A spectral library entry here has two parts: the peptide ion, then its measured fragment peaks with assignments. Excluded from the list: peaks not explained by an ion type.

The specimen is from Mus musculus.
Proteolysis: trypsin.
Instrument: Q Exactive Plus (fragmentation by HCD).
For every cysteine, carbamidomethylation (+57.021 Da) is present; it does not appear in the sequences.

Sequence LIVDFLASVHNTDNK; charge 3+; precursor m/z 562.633
120.08 61 imm F
129.10 48 y1-H2O
130.09 8 y1-NH3
147.11 11 y1
199.18 100 a2
227.17 34 b2
261.16 30 y2
362.17 26 int VDF
376.19 12 int DFL
447.22 6 int DFLA
468.18 7 int HNTD
477.23 6 y4
493.24 9 y9++
549.78 7 y10++
591.27 15 y5
623.31 8 y11++
728.33 29 y6
730.36 10 y13++
827.40 9 y7
914.43 26 y8
967.46 7 y9-H2O
968.44 10 y9-NH3
985.47 41 y9
Estimated confidence: confident

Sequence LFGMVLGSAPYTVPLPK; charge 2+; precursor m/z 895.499
129.10 14 y1-H2O
136.08 15 imm Y
147.11 9 y1
173.13 6 int TV-CO
183.15 7 int PL-CO
189.07 10 int GM
201.12 6 int TV
211.14 11 int PL
226.15 9 y2-H2O
233.16 21 a2
244.16 66 y2
261.16 19 b2
288.14 20 int GMV
318.18 71 b3
336.14 18 int FGM
344.16 12 int PYT-H2O
362.17 7 int PYT
401.22 11 int GMVL
421.23 11 a4
435.21 14 int FGMV
449.22 15 b4
454.30 100 y4
461.24 7 int PYTV
548.29 11 b5
553.37 9 y5
914.53 43 y8
985.57 13 y9
1072.60 11 y10
1129.62 52 y11
1242.71 37 y12
1341.78 12 y13
Estimated confidence: confident

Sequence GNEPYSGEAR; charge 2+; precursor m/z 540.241
84.04 13 imm E-H2O
102.06 18 imm E
112.09 8 imm R-NH3
136.08 33 imm Y
155.05 25 b2-NH3
172.07 54 b2
175.12 37 y1
233.13 15 int PY-CO
246.16 22 y2
261.12 7 int PY
284.09 26 b3-NH3
301.11 9 b3
381.14 6 b4-NH3
390.19 23 y7++
432.22 14 y4
519.25 50 y5
682.32 39 y6
779.37 100 y7
908.41 6 y8
909.41 6 y8 isotope
Estimated confidence: confident

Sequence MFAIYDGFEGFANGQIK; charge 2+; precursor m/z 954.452
136.08 13 imm Y
147.11 9 y1
157.13 11 int AI-CO
185.13 3 int AI
219.11 10 int FA
249.16 4 int IY-CO
251.12 45 a2
277.15 3 int IY
279.12 65 b2
332.19 5 int FAI
333.16 4 int FAN
350.15 100 b3
435.24 11 a4
445.28 15 y4
463.23 4 b4
559.32 16 y5
630.36 18 y6
777.43 7 y7
817.42 4 y8-NH3
834.45 32 y8
946.46 4 y9-NH3
963.49 17 y9
1110.54 10 y10
1167.57 29 y11
1265.59 3 y12-NH3
1266.58 3 y12-NH3 isotope
1282.60 35 y12
1427.65 3 y13-H2O
1445.67 46 y13
1558.74 8 y14
1629.81 3 y15
Estimated confidence: confident